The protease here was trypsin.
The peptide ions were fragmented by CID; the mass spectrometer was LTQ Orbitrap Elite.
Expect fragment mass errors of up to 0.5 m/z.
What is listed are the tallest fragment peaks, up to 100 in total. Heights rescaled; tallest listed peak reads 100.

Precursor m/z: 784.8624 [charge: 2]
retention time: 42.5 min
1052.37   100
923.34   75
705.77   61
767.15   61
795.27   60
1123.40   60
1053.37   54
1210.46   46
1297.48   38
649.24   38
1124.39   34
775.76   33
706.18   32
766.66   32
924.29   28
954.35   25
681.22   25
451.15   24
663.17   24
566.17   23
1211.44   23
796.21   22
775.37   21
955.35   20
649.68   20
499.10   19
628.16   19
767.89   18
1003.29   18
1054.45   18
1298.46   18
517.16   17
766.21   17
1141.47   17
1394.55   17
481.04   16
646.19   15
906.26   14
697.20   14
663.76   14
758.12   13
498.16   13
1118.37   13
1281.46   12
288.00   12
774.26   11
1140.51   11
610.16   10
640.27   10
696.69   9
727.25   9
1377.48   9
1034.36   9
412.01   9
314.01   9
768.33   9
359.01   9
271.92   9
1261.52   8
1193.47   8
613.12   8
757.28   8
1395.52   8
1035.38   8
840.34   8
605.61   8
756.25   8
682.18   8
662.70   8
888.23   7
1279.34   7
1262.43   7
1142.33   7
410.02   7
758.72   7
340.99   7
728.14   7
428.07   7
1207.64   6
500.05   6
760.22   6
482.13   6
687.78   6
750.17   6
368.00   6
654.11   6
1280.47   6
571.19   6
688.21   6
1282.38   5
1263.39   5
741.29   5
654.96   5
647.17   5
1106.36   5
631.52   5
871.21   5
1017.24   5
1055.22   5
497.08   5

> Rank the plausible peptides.
SALSSAEQNDDYLR
Est. probability: 0.99

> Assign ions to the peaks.
  288.00 y2
  359.01 b4
  428.07 b5-18
  451.15 y3
  499.10 b6-18
  500.05 b6-18+i
  517.16 b6
  566.17 y4
  628.16 b7-18
  646.19 b7
  647.17 b7+i
  649.24 y11^2
  681.22 y5
  682.18 y5+i
  705.77 y12^2
  741.29 y13^2
  756.25 b8-18
  757.28 b8-17
  774.26 b8
  775.76 precursor-18^2
  795.27 y6
  796.21 y6+i
  871.21 b9-17
  888.23 b9
  906.26 y7-17
  923.34 y7
  924.29 y7+i
  1003.29 b10
  1034.36 y8-18
  1052.37 y8
  1053.37 y8+i
  1106.36 y9-17
  1118.37 b11
  1123.40 y9
  1124.39 y9+i
  1193.47 y10-17
  1210.46 y10
  1211.44 y10+i
  1281.46 b12
  1282.38 b12+i
  1297.48 y11
  1298.46 y11+i
  1377.48 b13-17
  1394.55 b13
  1395.52 b13+i

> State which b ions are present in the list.
b4, b6, b7, b8, b9, b10, b11, b12 and b13.

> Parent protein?
Class I SAM-dependent methyltransferase (B5P46_11035, A0A4Q1UBC7, Rhizobium leguminosarum), residues 126 to 139; the same sequence is also encoded elsewhere (other genes: 4).

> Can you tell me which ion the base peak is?
Peak at m/z 1052.37, assigned y8: the last 8 residues (EQNDDYLR), charge 1+.

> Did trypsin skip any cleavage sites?
No missed sites.